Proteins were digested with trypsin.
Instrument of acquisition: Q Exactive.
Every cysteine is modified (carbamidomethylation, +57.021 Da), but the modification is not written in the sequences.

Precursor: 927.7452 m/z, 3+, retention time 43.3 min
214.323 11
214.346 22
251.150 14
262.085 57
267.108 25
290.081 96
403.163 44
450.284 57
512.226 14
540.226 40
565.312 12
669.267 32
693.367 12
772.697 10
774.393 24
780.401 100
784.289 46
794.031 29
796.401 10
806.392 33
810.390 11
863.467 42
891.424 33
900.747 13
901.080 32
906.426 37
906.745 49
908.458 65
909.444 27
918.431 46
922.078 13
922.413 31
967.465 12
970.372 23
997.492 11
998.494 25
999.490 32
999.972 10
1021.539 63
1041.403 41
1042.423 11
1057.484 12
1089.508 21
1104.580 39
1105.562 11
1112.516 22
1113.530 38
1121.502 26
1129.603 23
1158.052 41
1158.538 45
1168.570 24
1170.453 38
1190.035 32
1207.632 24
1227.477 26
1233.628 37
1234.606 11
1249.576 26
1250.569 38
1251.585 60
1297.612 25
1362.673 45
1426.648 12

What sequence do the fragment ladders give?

The 3+ precursor ion, m/z 927.7452, has neutral mass 2780.214 Da.

y ions: C-terminus first, starting mass water plus a proton (19.018):
y 450.284: +431.266 = a gap, not read here
y 565.312: +115.028 = D
y 693.367: +128.055 = Q
y 780.401: +87.034 = S
y 908.458: +128.057 = Q
y 1021.539: +113.081 = L/I
y 1168.570: +147.031 = M(+15.99)
y 1297.612: +129.042 = E
y 1426.648: +129.036 = E
From the final y ion to the whole peptide (MH+): 1354.57 = a gap, not read here

b series, N-terminal residue first, counted from a proton (1.007):
b2 290.081: +289.074 = tentatively C(+57.02) + E, order unknown
b3 403.163: +113.082 = L/I
b4 540.226: +137.063 = H
b5 669.267: +129.041 = E
b6 784.289: +115.022 = D
b7 970.372: +186.083 = W
b8 1041.403: +71.031 = A
b9 1170.453: +129.050 = E
b10 1227.477: +57.024 = G

The complement of y 1426.648 lies 128.10 from b 1227.477: K

Partial sequence: (289.074 Da)LHEDWAEGKEEM[Oxidation]LQSQD(431.266 Da). Mass does not tell L from I, so L stands for either.

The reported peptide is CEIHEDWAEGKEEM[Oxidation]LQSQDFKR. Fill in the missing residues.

C[Carbamidomethyl]E weighs 289.073, for the gap of 289.074.
FKR weighs 431.264, for the gap of 431.266.
Calculated mass 2780.217 Da; observed 2780.214 Da.

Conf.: 0.99
Fragment ions:
780.401 → y6
290.081 → b2
908.458 → y7
1021.539 → y8
450.284 → y3
262.085 → a2
784.289 → b6
403.163 → b3
1041.403 → b8
540.226 → b4
1104.580 → y9-CH4SO
1170.453 → b9
906.426 → y15^2+
1233.628 → y10-CH4SO
891.424 → y7-NH3
806.392 → y13^2+
1190.035 → y19^2+
669.267 → b5
999.490 → y16^2+
922.413 → precursor-NH3^3+ 13C
1121.502 → y18^2+
1227.477 → b10
267.108 → int(HE)
1297.612 → y10
774.393 → y13-CH4SO^2+
1168.570 → y9
970.372 → b7
1112.516 → y18-H2O^2+
1089.508 → y18-CH4SO^2+
251.150 → int(IH)
512.226 → a4
922.078 → precursor-NH3^3+
1426.648 → y11
693.367 → y5
565.312 → y4